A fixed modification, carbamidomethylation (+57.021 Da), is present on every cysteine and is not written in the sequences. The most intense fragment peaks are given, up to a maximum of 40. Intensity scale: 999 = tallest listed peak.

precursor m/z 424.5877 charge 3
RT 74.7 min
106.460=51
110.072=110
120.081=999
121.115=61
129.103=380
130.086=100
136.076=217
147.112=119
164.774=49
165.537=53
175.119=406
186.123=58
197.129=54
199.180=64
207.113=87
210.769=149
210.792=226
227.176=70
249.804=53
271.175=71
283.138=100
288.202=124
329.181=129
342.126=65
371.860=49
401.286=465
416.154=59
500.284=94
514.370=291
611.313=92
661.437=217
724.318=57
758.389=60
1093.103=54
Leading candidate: KAEPGQFIILR, 0.99
PTMs: none; Calculated mass: 1270.7398 Da; Bonds covered: 6 of 10; Neutral mass: 1270.741 Da; Residues the ladder does not order: K1-E3, P4-Q6
Explained peaks:
120.081 → immonium F
175.119 → y1
199.180 → int. II-CO
227.176 → int. II
271.175 → y2-NH3
283.138 → int. PGQ
288.202 → y2
329.181 → b3
401.286 → y3
514.370 → y4
611.313 → b6
661.437 → y5
758.389 → b7

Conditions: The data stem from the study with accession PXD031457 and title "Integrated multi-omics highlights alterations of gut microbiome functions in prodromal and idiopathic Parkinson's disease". Conditions of this sample: organism: human gut metagenome; material: feces. Protease used: trypsin. Instrument used: Q Exactive HF.